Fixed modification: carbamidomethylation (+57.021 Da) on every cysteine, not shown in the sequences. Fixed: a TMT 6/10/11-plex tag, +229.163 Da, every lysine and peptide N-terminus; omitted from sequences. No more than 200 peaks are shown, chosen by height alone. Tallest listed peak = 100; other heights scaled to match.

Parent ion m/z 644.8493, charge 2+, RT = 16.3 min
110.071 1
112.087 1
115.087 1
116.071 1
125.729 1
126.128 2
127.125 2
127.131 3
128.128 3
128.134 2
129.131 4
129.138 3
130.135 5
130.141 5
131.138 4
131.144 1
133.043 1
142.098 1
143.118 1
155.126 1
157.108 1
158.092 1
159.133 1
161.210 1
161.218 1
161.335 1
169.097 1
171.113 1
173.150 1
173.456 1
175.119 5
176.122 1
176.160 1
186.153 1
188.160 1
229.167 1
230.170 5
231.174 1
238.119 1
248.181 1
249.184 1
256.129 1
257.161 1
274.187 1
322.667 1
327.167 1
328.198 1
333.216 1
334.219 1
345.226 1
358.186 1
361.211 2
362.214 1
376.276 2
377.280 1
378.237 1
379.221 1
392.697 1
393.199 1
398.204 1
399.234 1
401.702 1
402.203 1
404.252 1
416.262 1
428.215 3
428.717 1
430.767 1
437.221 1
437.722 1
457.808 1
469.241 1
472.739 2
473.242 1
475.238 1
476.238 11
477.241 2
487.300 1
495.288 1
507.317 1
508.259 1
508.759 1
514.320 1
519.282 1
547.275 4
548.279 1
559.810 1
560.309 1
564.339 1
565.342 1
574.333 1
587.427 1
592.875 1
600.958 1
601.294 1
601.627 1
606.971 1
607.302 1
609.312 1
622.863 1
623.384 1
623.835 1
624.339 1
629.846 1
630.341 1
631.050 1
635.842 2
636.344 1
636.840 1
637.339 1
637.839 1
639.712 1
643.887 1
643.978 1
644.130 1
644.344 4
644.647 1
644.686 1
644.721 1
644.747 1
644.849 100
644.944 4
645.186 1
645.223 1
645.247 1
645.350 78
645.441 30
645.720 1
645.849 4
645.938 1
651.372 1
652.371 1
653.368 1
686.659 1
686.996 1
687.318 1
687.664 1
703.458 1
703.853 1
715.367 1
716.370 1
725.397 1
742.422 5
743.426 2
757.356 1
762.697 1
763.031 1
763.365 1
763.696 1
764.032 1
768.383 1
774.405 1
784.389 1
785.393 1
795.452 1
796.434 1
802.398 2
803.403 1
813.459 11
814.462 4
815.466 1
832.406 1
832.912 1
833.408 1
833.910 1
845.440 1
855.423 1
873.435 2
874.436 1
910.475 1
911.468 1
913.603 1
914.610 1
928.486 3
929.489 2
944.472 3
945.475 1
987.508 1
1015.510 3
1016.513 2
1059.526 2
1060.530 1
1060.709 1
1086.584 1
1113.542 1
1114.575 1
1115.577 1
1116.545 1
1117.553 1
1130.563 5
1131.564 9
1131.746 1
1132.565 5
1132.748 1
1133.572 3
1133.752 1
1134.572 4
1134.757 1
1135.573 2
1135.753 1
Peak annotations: 175.119 -> y1, 274.187 -> y2, 345.226 -> y3, 416.262 -> y4, 487.300 -> y5, 574.333 -> y6, 742.422 -> y8, 813.459 -> y9, 928.486 -> y10, 361.211 -> b1, 476.238 -> b2, 547.275 -> b3, 715.367 -> b5, 802.398 -> b6, 873.435 -> b7, 944.472 -> b8, 1015.510 -> b9, 1114.575 -> b10, 157.108 -> y1-H2O, 158.092 -> y1-NH3, 257.161 -> y2-NH3, 328.198 -> y3-NH3, 399.234 -> y4-NH3, 725.397 -> y8-NH3, 795.452 -> y9-H2O, 796.434 -> y9-NH3, 910.475 -> y10-H2O, 911.468 -> y10-NH3, 784.389 -> b6-H2O, 855.423 -> b7-H2O, 333.216 -> a1, 519.282 -> a3, 774.405 -> a6, 845.440 -> a7, 987.508 -> a9, 1086.584 -> a10, 635.842 -> precursor-H2O++, 644.849 -> precursor++, 143.118 -> internal-AV-CO, 169.097 -> internal-AP, 171.113 -> internal-AV, 238.119 -> internal-PAS-H2O, 256.129 -> internal-PAS, 327.167 -> internal-APAS, 398.204 -> internal-PASAA, 469.241 -> internal-PASAAA, 112.087 -> immonium R-NH3, 230.170 -> cleaved tag, 126.128 -> reporter, 127.125 -> reporter, 127.131 -> reporter, 128.128 -> reporter, 128.134 -> reporter, 129.131 -> reporter, 129.138 -> reporter, 130.135 -> reporter, 130.141 -> reporter, 131.138 -> reporter, 131.144 -> reporter, 176.122 -> y1 13C, 231.174 -> cleaved tag 13C, 334.219 -> a1 13C, 362.214 -> b1 13C, 477.241 -> b2 13C, 548.279 -> b3 13C, 636.344 -> precursor-H2O++ 13C, 636.840 -> precursor-H2O++ 13C2, 716.370 -> b5 13C, 743.426 -> y8 13C, 785.393 -> b6-H2O 13C, 803.403 -> b6 13C, 814.462 -> y9 13C, 815.466 -> y9 13C2, 874.436 -> b7 13C, 929.489 -> y10 13C, 945.475 -> b8 13C, 1016.513 -> b9 13C, 1115.577 -> b10 13C
Leading candidate: MDAPASAAAVR, probability 99%
Elemental formula: C51[13C]4H94N15[15N]O17S
Calculated monoisotopic mass: 1287.6808 Da
Error: +2.5 ppm
Explained intensity: 54%
Bond coverage: 9 of 10
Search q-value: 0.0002
From protein: Aflatoxin B1 aldehyde reductase member 2 (AKR7A2, O43488)
Residues: 51-61
Observed mass: 1287.684 Da
Order not fixed by the main ion series: P4-A5

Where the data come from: The sample was taken from Homo sapiens. Recorded for this sample: material: sperm from semen; clinical group: normal. The peptides come from proteins digested with trypsin. For these measurements the instrument was Orbitrap Fusion and fragmentation was done by HCD.